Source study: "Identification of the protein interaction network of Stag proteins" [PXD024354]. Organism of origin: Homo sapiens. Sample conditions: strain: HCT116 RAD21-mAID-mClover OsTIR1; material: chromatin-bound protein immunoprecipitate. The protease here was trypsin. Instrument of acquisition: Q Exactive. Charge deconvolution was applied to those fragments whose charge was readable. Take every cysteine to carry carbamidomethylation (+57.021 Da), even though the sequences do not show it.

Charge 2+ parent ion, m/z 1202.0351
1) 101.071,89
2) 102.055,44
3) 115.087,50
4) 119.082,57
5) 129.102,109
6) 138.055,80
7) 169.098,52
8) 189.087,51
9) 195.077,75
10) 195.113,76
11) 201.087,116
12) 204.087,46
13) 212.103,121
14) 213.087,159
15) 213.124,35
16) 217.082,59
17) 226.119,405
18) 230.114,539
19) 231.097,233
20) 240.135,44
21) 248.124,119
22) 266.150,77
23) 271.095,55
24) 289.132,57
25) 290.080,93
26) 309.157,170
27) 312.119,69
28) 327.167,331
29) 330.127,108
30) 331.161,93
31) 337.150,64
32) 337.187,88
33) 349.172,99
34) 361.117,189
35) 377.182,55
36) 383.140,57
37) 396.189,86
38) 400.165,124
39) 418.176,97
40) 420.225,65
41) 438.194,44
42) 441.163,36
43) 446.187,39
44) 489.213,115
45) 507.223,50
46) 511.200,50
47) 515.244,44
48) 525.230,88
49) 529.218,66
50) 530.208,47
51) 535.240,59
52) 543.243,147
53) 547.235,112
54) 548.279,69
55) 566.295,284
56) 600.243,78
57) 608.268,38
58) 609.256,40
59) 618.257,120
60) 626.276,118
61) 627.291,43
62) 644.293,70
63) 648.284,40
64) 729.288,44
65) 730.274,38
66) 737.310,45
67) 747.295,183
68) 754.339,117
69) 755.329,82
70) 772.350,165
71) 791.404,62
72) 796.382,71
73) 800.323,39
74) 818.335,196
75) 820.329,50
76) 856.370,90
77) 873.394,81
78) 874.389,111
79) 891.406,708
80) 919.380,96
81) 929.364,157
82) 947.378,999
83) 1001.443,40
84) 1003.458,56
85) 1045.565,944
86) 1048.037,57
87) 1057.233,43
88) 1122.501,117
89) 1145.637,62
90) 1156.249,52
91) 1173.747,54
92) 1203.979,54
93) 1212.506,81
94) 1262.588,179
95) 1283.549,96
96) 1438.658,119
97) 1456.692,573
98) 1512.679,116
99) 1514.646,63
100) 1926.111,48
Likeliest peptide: KCEAEEAEPPAATQPQTSETQT (99%)
Modifications: only the fixed ones | Chemical formula: C97H155N27O42S | Share of listed intensity explained: 65% | Backbone bonds with an ion: 12 of 21 | Organism: Homo sapiens
Ion assignments: 101.071: Imm-Q, 102.055: y1-H2O, 169.098: internal PA, 189.087: internal TS, 195.113: internal PP, 201.087: internal EA, 217.082: internal SE, 226.119: internal QP, 230.114: y2-H2O, 231.097: y2-NH3, 240.135: internal PAA, 248.124: y2, 266.150: internal PPA, 289.132: b2, 290.080: internal CE, 309.157: internal TQP-H2O, 312.119: internal EAE-H2O, 327.167: internal TQP, 330.127: internal EAE, 331.161: y3-H2O, 337.187: internal PPAA, 349.172: y3, 361.117: internal CEA, 400.165: b3-H2O, 418.176: b3, 446.187: internal QTSE, 489.213: b4, 543.243: internal PQTSE, 547.235: y5-H2O, 566.295: internal PPAATQ, 600.243: b5-H2O, 618.257: b5, 644.293: internal PQTSET, 648.284: y6-H2O, 729.288: b6-H2O, 730.274: b6-NH3, 747.295: b6, 800.323: b7-H2O, 818.335: b7, 873.394: y8-H2O, 874.389: y8-NH3, 891.406: y8, 919.380: a8, 929.364: b8-H2O, 947.378: b8, 1001.443: y9-H2O, 1262.588: y12, 1283.549: b12, 1456.692: y14, 1512.679: b14